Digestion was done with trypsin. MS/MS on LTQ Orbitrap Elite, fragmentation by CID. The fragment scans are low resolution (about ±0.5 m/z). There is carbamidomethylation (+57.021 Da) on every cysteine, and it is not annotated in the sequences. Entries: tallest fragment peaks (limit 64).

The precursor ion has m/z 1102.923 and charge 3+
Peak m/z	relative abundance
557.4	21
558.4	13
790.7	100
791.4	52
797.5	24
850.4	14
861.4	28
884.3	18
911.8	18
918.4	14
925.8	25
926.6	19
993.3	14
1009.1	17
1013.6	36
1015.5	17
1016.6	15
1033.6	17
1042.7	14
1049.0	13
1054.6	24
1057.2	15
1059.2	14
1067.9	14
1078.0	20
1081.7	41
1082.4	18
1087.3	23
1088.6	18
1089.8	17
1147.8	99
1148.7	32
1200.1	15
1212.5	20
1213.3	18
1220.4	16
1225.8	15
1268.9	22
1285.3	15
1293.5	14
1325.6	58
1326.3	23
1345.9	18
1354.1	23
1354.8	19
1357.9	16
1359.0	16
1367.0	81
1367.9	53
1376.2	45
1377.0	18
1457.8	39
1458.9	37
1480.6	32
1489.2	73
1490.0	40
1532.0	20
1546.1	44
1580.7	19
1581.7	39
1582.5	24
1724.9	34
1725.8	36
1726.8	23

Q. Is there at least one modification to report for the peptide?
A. Nope.

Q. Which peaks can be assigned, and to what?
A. 557.4 (y5); 1013.6 (y9); 1225.8 (y11 +PD); 925.8 (y16 2+); 1033.6 (y18 2+ +TD); 1293.5 (y22 2+); 1015.5 (b8); 1457.8 (b12); 1147.8 (b19 2+); 1212.5 (b20 2+ +E); 1268.9 (b21 2+ +L); 1376.2 (b23 2+ +IT); 1489.2 (b25 2+ +PE); 1580.7 (b27 2+ +IA); 850.4 (b14 2+ or a7); 861.4 (b7-NH3 or y15 2+); 1325.6 (b22 2+ or b11-NH3); 1458.9 (b12 iso1)

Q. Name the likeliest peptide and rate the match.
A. YSKETIRHPETDEIIIRPDELITPEIAK 99%

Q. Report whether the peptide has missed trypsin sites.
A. Cleavage was missed after K3 and R7, for a total of 2.